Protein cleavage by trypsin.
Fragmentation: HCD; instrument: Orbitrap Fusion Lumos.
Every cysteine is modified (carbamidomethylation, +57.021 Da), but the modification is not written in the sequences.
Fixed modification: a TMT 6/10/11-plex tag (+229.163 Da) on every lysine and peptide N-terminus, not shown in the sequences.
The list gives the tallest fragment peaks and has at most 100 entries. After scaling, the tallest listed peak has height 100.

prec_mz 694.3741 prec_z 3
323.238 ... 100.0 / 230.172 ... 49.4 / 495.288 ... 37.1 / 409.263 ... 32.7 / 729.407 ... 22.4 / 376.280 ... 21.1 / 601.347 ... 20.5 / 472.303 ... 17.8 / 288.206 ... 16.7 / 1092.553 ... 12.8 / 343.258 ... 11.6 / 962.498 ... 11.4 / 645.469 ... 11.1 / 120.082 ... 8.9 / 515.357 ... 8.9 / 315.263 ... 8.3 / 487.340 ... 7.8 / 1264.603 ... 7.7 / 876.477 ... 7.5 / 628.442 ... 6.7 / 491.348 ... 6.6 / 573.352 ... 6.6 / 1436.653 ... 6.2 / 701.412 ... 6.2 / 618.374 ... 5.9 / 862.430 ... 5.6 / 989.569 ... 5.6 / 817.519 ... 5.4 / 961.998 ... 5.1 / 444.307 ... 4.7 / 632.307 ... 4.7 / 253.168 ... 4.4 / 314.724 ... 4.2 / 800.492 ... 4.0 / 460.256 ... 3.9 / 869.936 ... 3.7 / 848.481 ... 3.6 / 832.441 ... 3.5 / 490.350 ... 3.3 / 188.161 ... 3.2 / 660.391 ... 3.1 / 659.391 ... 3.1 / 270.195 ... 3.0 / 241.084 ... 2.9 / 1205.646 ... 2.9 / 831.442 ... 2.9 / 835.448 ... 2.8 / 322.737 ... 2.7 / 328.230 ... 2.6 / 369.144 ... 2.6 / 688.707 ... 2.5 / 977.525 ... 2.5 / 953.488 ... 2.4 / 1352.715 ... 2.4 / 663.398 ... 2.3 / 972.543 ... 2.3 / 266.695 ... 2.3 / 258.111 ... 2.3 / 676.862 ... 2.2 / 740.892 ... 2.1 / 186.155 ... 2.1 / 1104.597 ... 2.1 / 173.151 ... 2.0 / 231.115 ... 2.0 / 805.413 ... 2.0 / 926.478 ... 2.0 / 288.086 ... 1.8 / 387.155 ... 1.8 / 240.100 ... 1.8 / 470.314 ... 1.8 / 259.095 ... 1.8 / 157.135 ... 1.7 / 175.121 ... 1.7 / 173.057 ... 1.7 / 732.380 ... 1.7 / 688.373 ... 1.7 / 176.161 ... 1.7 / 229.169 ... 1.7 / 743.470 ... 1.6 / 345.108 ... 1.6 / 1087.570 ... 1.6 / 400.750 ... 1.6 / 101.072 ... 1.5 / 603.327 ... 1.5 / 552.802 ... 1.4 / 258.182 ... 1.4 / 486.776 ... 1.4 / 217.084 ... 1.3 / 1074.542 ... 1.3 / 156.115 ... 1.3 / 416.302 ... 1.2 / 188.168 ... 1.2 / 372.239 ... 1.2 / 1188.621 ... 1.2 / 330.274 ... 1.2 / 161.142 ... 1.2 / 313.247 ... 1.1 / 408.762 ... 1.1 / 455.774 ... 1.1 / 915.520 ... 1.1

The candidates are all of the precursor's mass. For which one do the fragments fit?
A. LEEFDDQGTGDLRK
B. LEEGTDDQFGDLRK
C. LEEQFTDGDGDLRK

C. Matches (b and y ions) = 14 for A, 14 for B and 26 for C.

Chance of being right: 0.99
Matched peaks: 376.280: y1+, 266.695: y2++, 645.469: y3+, 323.238: y3++, 817.519: y5+, 409.263: y5++, 989.569: y7+, 495.288: y7++, 1104.597: y8+, 552.802: y8++, 1205.646: y9+, 603.327: y9++, 1352.715: y10+, 676.862: y10++, 740.892: y11++, 805.413: y12++, 869.936: y13++, 343.258: b1+, 472.303: b2+, 601.347: b3+, 729.407: b4+, 876.477: b5+, 977.525: b6+, 1092.553: b7+, 1264.603: b9+, 1436.653: b11+, 515.357: y2-NH3+, 258.182: y2-NH3++, 628.442: y3-NH3+, 314.724: y3-NH3++, 743.470: y4-NH3+, 372.239: y4-NH3++, 800.492: y5-NH3+, 400.750: y5-NH3++, 915.520: y6-NH3+, 972.543: y7-NH3+, 486.776: y7-NH3++, 1087.570: y8-NH3+, 1188.621: y9-NH3+, 732.380: y11-NH3++, 1074.542: b7-H2O+, 315.263: a1+, 444.307: a2+, 573.352: a3+, 701.412: a4+, 848.481: a5+, 688.373: precursor-H2O+++, 688.707: precursor-NH3+++, 173.057: int. DG, 217.084: int. TD, 240.100: int. EQ-H2O, 241.084: int. EE-H2O, 258.111: int. EQ, 259.095: int. EE, 270.195: int. LR, 288.086: int. DGD, 345.108: int. DGDG, 369.144: int. EEQ-H2O, 387.155: int. EEQ, 101.072: Imm-Q, 120.082: Imm-F, 230.172: cleaved tag